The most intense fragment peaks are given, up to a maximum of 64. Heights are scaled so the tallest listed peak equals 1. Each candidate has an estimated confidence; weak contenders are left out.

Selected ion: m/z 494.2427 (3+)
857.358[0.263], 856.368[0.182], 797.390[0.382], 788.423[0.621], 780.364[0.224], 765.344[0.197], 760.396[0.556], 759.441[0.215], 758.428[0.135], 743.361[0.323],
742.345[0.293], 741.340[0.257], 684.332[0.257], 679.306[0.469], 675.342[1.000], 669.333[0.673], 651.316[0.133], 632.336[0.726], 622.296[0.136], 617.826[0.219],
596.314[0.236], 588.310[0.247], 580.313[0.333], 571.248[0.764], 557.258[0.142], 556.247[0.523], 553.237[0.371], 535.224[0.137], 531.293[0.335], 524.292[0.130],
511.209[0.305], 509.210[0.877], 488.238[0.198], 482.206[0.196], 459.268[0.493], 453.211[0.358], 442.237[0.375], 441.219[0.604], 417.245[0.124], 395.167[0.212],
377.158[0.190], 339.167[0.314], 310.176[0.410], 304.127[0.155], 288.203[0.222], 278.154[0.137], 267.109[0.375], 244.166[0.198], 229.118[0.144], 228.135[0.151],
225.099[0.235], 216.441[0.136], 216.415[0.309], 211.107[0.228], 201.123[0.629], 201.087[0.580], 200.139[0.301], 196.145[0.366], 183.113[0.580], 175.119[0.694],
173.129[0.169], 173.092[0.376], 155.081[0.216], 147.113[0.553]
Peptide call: HSSTSALQLDHER, very high, 99%
Molecular formula: C60H97N21O23; Precursor error: -0.2 ppm; Share of listed intensity explained: 24%; Bond coverage: 7 of 12; Protein: Thyroid hormone receptor interactor 11 (TRIP11, A0A3Q1MQ84); Position in protein: 750-762; Species: Bos taurus; Order not shown by the fragments: H1-S2, S3-A6, H11-E12
Identified fragments: 175.119 -> y1, 225.099 -> b2, 395.167 -> b4-H2O, 441.219 -> y3, 488.238 -> parent-H2O³⁺, 553.237 -> b6-H2O, 556.247 -> y4, 571.248 -> b6, 651.316 -> y5-H2O, 669.333 -> y5, 684.332 -> b7, 780.364 -> y6-NH3, 797.390 -> y6

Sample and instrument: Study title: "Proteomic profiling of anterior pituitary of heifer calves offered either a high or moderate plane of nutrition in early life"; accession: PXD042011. The sample was sourced from Bos taurus. Sample conditions: material: anterior pituitary; treatment: high plane of nutrition; time: 21 weeks of age. The proteins underwent trypsin digestion. The mass spectrometer used was Q Exactive HF, with HCD as the fragmentation method.